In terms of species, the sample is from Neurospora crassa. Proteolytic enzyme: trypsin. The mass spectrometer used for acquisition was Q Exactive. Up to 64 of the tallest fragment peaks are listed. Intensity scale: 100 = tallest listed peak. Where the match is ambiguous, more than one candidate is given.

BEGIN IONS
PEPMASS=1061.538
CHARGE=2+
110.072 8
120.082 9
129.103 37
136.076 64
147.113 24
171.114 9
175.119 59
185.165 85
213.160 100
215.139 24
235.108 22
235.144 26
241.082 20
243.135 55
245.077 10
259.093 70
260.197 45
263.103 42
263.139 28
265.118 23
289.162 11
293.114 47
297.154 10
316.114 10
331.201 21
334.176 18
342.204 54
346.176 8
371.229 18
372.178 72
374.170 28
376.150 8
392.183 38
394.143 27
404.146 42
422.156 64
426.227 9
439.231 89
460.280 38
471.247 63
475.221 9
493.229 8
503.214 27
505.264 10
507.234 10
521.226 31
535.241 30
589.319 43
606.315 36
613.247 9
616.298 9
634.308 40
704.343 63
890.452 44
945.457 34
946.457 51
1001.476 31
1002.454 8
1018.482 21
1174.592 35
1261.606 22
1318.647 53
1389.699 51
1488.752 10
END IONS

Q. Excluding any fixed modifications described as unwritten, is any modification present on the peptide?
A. The answer is no.

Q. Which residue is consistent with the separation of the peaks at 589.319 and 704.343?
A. The peaks are 115.024 apart, matching aspartate (D) with residue mass 115.027.

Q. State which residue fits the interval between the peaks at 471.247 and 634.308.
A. The peaks are 163.061 apart, matching tyrosine (Y) with residue mass 163.063.

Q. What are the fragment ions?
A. y1 (147.11), y2 (260.20), y4 (460.28), y5 (589.32), y6 (704.34), y8 (890.45), y11 (1174.59), y12 (1261.61), y13 (1318.65), y14 (1389.70), y15 (1488.75), b2 (213.16), b3 (342.20), b4 (471.25), b5 (634.31), y1-H2O (129.10), y3-H2O (371.23), y9-NH3 (1001.48), y18-H2O^2+ (946.46), b5-H2O (616.30), a2 (185.17), a5 (606.32), int VA (171.11), int LE-CO (215.14), int YV-CO (235.14), int EE-H2O (241.08), int LE (243.14), int DE (245.08), int EE (259.09), int YV (263.14), int EY-CO (265.12), int EY (293.11), int DEA (316.11), int YVA (334.18), int LEE (372.18), int EYV-H2O (374.17), int EYV (392.18), int EEY-H2O (404.15), int EEY (422.16), int EEYV (521.23), int LEEY (535.24), Imm-Y (136.08)

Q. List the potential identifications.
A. VLEEYVAGSGVQSVDEAELK
Confidence: 90%
Close rivals: nothing close

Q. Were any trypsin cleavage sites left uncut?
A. There are none.

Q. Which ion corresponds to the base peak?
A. For m/z 213.160, the assignment is b2: the first 2 residues (VL), charge 1+.

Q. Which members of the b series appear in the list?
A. b2, b3, b4 and b5.